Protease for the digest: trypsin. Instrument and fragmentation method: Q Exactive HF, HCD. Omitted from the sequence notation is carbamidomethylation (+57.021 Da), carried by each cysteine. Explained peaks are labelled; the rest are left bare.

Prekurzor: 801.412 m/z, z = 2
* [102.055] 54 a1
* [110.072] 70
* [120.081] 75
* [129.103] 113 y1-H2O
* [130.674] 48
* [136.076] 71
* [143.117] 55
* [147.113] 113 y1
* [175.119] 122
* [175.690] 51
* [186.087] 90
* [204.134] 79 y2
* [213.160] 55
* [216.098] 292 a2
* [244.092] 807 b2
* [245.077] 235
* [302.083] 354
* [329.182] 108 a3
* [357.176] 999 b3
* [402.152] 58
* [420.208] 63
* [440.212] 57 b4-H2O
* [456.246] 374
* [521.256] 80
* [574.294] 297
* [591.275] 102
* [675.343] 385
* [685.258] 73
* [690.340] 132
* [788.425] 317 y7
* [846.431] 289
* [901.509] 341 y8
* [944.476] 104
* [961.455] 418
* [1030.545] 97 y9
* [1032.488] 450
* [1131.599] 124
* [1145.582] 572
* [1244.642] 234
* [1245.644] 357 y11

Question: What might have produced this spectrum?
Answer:
1. ENLTNELENVNKGK: very likely
Probable co-eluting peptide: NELVLADGVVSAEER [z=2] - 175.119 y1 | 456.246 b4 | 591.275 y5 | 690.340 y6 | 846.431 y8 | 961.455 y9 | 1032.488 y10 | 1145.582 y11 | 1244.642 y12